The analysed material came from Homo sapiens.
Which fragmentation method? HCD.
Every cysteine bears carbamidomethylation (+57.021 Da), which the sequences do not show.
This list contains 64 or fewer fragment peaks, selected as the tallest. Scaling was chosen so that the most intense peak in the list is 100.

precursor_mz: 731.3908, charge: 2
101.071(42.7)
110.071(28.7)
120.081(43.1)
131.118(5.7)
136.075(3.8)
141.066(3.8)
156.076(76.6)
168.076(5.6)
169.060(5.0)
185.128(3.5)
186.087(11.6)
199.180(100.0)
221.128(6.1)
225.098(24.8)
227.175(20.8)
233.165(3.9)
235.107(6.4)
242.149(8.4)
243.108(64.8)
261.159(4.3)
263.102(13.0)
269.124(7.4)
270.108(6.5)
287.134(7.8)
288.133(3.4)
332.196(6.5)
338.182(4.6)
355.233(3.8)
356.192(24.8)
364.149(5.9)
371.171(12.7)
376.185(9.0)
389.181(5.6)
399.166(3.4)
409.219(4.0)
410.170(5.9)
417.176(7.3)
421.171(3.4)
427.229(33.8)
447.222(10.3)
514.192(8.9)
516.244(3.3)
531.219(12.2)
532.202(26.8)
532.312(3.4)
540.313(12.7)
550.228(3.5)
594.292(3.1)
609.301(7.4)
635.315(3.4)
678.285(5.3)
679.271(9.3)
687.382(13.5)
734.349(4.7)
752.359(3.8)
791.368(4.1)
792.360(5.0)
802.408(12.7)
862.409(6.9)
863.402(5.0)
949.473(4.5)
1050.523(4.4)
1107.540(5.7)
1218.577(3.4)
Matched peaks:
- 156.076: y1
- 243.108: y2
- 356.192: y3
- 427.229: y4
- 540.313: y5
- 687.382: y6
- 802.408: y7
- 949.473: y8
- 1050.523: y9
- 1107.540: y10
- 227.175: b2
- 355.233: b3
- 225.098: y2-H2O
- 338.182: y3-H2O
- 409.219: y4-H2O
- 1218.577: y11-NH3
- 609.301: y11-H2O^2+
- 199.180: a2
- 185.128: int. LA
- 186.087: int. QG
- 233.165: int. FL-CO
- 235.107: int. FD-CO
- 242.149: int. IQ
- 261.159: int. FL
- 263.102: int. FD
- 269.124: int. QGT-H2O
- 287.134: int. QGT
- 332.196: int. FLA
- 364.149: int. TFD
- 376.185: int. DFL
- 410.170: int. FDF
- 421.171: int. GTFD
- 447.222: int. DFLA
- 101.071: imm. Q
- 110.071: imm. H
- 120.081: imm. F
Top hit: LIQGTFDFLALSH (0.99)
Mods: none; Error: +0.5 ppm; Cleavages seen: 11 of 12; Source protein: Klotho (KL, Q9UEF7); Position in protein: 796-808; Order not fixed by the main ion series: none